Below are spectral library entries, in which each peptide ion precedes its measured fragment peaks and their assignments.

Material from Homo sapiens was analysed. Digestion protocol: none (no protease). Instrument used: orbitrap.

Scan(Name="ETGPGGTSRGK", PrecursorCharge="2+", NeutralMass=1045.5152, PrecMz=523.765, mzs=[74.061, 84.082, 102.056, 110.072, 115.087, 127.087, 129.103, 130.086, 140.072, 155.082, 185.093, 195.076, 203.103, 204.135, 212.103, 213.087, 219.317, 224.102, 231.098, 252.098, 270.108, 288.119, 293.218, 307.176, 316.163, 331.680, 337.189, 339.169, 360.237, 367.162, 391.203, 396.189, 424.182, 447.268, 450.241, 463.186, 474.258, 474.748, 483.742, 496.751, 497.241, 534.263, 548.314, 587.325, 601.112, 605.340, 631.311, 644.349, 645.333, 662.359, 688.333, 741.400, 759.411, 798.422, 816.437, 900.411, 917.477, 967.465, 1010.507, 1028.512], intensities=[23, 35, 21, 51, 11, 76, 58, 11, 35, 70, 90, 90, 67, 18, 31, 65, 27, 17, 47, 10, 30, 11, 22, 84, 11, 21, 55, 14, 11, 24, 32, 14, 28, 68, 12, 25, 54, 16, 17, 13, 23, 10, 79, 11, 12, 201, 22, 31, 12, 323, 12, 97, 951, 148, 1000, 12, 210, 77, 228, 822], annotation=["imm(T)", "imm(K-NH3)", "a1", "", "", "int GP-CO", "y1-H2O", "y1-NH3", "", "int GP", "", "", "a2", "y2", "int GPG", "b2-H2O", "", "", "b2", "", "b3-H2O", "b3", "", "", "", "y7++", "", "", "y3", "b4-H2O", "", "", "b5-H2O", "y4", "y10-H2O++", "", "", "", "", "", "", "", "y5", "y6-H2O", "", "y6", "", "y7-H2O", "y7-NH3", "y7", "", "y8-H2O", "y8", "y9-H2O", "y9", "b10", "y10", "", "", ""])
Probability correct: 99%

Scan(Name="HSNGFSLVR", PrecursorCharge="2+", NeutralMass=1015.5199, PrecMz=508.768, mzs=[72.081, 74.061, 84.082, 86.097, 101.072, 102.055, 110.072, 120.081, 129.103, 136.076, 138.067, 147.077, 147.113, 166.087, 173.129, 175.072, 175.120, 179.093, 180.076, 183.113, 189.087, 197.103, 200.140, 201.124, 208.109, 216.659, 217.082, 225.098, 235.120, 244.166, 291.120, 309.131, 311.147, 316.151, 359.240, 366.214, 372.151, 474.306, 485.241, 491.253, 500.267, 545.303, 552.276, 600.333, 621.369, 629.369, 678.392, 700.312, 711.366, 725.330, 728.397, 729.390, 775.415, 788.464, 792.438, 815.357, 816.387, 861.453, 879.469, 889.457, 890.449, 998.524, 1016.527, 1105.565], intensities=[109, 22, 51, 285, 29, 24, 1000, 37, 103, 44, 35, 31, 23, 22, 180, 29, 180, 25, 25, 29, 94, 42, 46, 87, 21, 32, 100, 244, 29, 125, 39, 21, 23, 24, 24, 83, 25, 35, 30, 42, 133, 24, 25, 37, 23, 23, 128, 49, 39, 21, 45, 20, 71, 27, 432, 27, 28, 42, 703, 113, 69, 530, 576, 53], annotation=["imm(V)", "", "", "imm(L/I)", "", "", "imm(H)", "imm(F)", "", "", "", "", "", "", "int SL-CO", "", "y1", "", "", "int SL-H2O", "", "a2", "", "int SL", "", "", "", "b2", "", "", "", "", "a3", "", "", "", "", "y4", "", "", "", "", "", "", "y5", "", "y6", "", "", "b7-H2O", "", "", "y7-NH3", "", "y7", "", "", "y8-H2O", "y8", "", "", "", "p", ""])
Probability correct: 99%

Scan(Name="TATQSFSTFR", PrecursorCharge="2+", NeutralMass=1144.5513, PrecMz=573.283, mzs=[84.045, 84.081, 86.097, 101.072, 102.056, 104.054, 120.081, 129.102, 136.075, 145.097, 169.098, 171.078, 173.093, 175.119, 183.114, 187.108, 195.077, 201.123, 203.121, 213.087, 216.941, 229.119, 230.114, 237.156, 256.129, 268.166, 273.156, 274.140, 282.108, 299.135, 315.192, 317.145, 322.185, 384.187, 423.199, 423.236, 460.715, 461.221, 487.241, 510.267, 555.773, 556.261, 560.292, 598.366, 599.267, 645.367, 657.334, 726.359, 744.368, 746.361, 747.354, 787.435, 854.418, 855.404, 872.429, 895.392, 903.416, 916.465, 955.464, 973.474, 1015.536, 1026.498, 1080.535, 1127.553], intensities=[55, 38, 121, 100, 17, 41, 89, 86, 21, 388, 17, 15, 378, 146, 18, 33, 58, 69, 120, 25, 38, 44, 251, 118, 53, 16, 48, 49, 14, 17, 15, 37, 38, 21, 62, 57, 13, 18, 17, 248, 17, 17, 56, 50, 45, 21, 333, 31, 1000, 62, 25, 73, 112, 148, 296, 129, 15, 105, 206, 422, 20, 60, 81, 45], annotation=["imm(Q-NH3)", "", "", "imm(Q)", "", "", "imm(F)", "", "", "a2", "", "", "b2", "y1", "", "", "", "", "", "", "", "", "int TQ", "", "b3-H2O", "", "", "b3", "", "int TQS-H2O", "", "int TQS", "y2", "b4-H2O", "", "y3", "", "", "y8++", "y4", "", "", "", "", "", "", "y5", "y6-H2O", "y6", "", "", "", "y7-H2O", "y7-NH3", "y7", "", "", "", "y8-H2O", "y8", "", "y9-H2O", "", ""])
Probability correct: 99%

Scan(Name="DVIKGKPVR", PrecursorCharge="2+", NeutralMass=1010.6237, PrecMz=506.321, mzs=[72.082, 74.061, 84.045, 84.082, 86.097, 101.071, 110.072, 120.080, 129.103, 157.096, 159.113, 173.091, 173.128, 175.120, 181.097, 185.092, 187.108, 189.086, 199.107, 201.124, 209.091, 215.103, 272.169, 278.150, 342.730, 347.155, 369.225, 399.270, 400.230, 421.703, 445.166, 454.700, 455.191, 469.707, 475.708, 476.199, 478.234, 484.715, 488.212, 504.240, 529.278, 556.357, 573.820, 587.819, 616.308, 626.322, 633.339, 684.451, 690.327, 709.335, 713.360, 746.385, 772.430, 773.356, 784.398, 797.530, 809.370, 810.387, 811.377, 826.379, 952.419, 992.493, 994.430, 1009.477], intensities=[125, 210, 82, 111, 191, 54, 142, 96, 426, 52, 124, 64, 443, 227, 51, 132, 165, 68, 68, 140, 93, 155, 110, 60, 147, 82, 57, 177, 53, 61, 105, 477, 63, 95, 245, 201, 50, 973, 441, 51, 55, 425, 52, 48, 236, 186, 48, 235, 243, 52, 1000, 192, 113, 85, 149, 82, 79, 192, 126, 59, 546, 541, 360, 104], annotation=["imm(V)", "", "", "imm(K-NH3)", "imm(L/I)", "", "", "", "", "", "", "", "", "y1", "", "", "a2", "", "", "", "", "b2", "", "", "y6++", "", "", "y7++", "", "", "", "", "", "", "", "", "", "", "", "", "", "y5", "", "", "", "", "", "y6", "", "", "", "", "", "", "", "y7", "", "", "", "", "", "", "", ""])
Probability correct: 95%